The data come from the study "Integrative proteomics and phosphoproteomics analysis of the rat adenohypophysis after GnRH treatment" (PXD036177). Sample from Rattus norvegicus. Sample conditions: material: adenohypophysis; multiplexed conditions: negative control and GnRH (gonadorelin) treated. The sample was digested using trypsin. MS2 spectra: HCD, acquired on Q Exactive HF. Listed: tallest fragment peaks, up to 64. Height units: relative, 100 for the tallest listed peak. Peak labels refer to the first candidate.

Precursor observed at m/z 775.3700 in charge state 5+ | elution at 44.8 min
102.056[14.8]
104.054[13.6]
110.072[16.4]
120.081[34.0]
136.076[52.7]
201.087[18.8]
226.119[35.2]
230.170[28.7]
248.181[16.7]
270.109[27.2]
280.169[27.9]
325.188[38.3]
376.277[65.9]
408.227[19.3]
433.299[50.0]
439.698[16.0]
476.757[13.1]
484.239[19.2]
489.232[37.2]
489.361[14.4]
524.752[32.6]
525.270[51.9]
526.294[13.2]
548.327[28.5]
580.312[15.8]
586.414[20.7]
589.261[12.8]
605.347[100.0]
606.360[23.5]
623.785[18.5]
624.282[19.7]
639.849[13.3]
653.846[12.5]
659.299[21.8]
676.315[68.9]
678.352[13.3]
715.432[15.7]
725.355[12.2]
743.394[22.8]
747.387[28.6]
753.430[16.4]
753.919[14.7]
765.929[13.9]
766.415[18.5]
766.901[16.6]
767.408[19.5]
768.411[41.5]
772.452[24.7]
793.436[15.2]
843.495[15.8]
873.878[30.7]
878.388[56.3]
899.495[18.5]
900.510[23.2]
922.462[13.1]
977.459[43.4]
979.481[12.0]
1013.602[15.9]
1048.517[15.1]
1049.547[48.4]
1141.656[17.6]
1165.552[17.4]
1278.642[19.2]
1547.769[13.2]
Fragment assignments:
376.277,y1
433.299,y2
548.327,y3
605.347,y4
768.411,y5
873.878,y14++
878.388,b7
977.459,b8
1547.769,b14
226.119,int(APG)
325.188,int(VPQ)
580.312,int(PQVPSA)
102.056,imm(E)
104.054,imm(M)
136.076,imm(Y)
230.170,whole tag
Best candidate: (+229.16)-C(+57.02)SETGGGVAESAIVPQVPSAPGTSETDC(+57.02)MYGN(+0.98)GK(+229.16) (90%)
Precursor error: +4.6 ppm
Matched intensity: 38%
Source protein: Plasminogen (Plg, Q01177)
Location: 454-487
Taxon: Rattus norvegicus
Order not fixed by the main ion series: C1-G7, A9-V14, P15-A20, P21-M29